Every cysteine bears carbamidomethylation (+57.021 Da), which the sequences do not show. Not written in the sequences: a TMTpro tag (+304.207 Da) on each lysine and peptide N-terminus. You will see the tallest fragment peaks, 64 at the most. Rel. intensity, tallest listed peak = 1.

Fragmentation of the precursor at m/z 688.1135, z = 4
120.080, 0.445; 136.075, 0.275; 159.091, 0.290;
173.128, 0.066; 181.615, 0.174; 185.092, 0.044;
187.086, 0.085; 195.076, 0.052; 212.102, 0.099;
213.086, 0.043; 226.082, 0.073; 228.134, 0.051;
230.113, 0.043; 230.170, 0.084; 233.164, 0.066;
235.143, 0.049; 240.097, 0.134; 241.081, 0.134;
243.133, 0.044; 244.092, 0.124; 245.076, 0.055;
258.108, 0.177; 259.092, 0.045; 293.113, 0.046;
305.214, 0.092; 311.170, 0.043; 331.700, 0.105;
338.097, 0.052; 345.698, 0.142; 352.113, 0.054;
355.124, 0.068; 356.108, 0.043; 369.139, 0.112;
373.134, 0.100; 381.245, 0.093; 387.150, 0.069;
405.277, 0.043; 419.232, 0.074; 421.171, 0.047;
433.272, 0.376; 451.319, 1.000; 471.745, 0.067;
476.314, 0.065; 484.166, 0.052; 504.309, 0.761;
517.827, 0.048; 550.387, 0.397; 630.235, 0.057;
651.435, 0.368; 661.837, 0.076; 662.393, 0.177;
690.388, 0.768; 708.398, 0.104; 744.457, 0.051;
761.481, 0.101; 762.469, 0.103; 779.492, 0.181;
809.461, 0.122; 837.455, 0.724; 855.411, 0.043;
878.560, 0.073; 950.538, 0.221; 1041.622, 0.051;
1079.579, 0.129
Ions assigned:
120.080,immonium F
136.075,immonium Y
159.091,immonium W
212.102,internal QT-H2O
226.082,internal EN-H2O
228.134,internal VQ
230.113,internal QT
240.097,internal EQ-H2O
241.081,internal EE-H2O
243.133,internal IE
244.092,internal EN
258.108,internal EQ
259.092,internal EE
293.113,internal EY
305.214,cleaved tag
355.124,internal ENE-H2O
369.139,internal EEQ-H2O
373.134,internal ENE
381.245,y4-H2O²⁺
387.150,internal EEQ
405.277,a1
421.171,internal QEY
433.272,b1
451.319,y1
476.314,a2
504.309,b2
550.387,y2
651.435,y3
662.393,a3
690.388,b3
761.481,y4-H2O
762.469,y4-NH3
779.492,y4
809.461,a4
837.455,b4
878.560,y5
950.538,b5
1041.622,y6
1079.579,b6
First choice: QAWFIENEEQEYVQTVK
ID confidence: 0.99
Modified residues: only the fixed ones; Formula: C113[13C]14H191N25[15N]4O38; Theoretical neutral mass: 2748.4256 Da; Share of listed intensity explained: 83%; Backbone bonds with an ion: 12 of 16; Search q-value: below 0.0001; Observed mass: 2748.425 Da; Stretches of unproven order: N7-E11

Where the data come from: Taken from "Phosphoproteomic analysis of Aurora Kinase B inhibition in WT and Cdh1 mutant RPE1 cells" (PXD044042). Derived from Homo sapiens. Sample conditions: strain: RPE1; material: cells; tmt mix: wild type and Cdh1 mutant, barasertib and untreated. The proteins were cleaved with trypsin. The spectra come from Orbitrap Eclipse, and fragmentation was by HCD.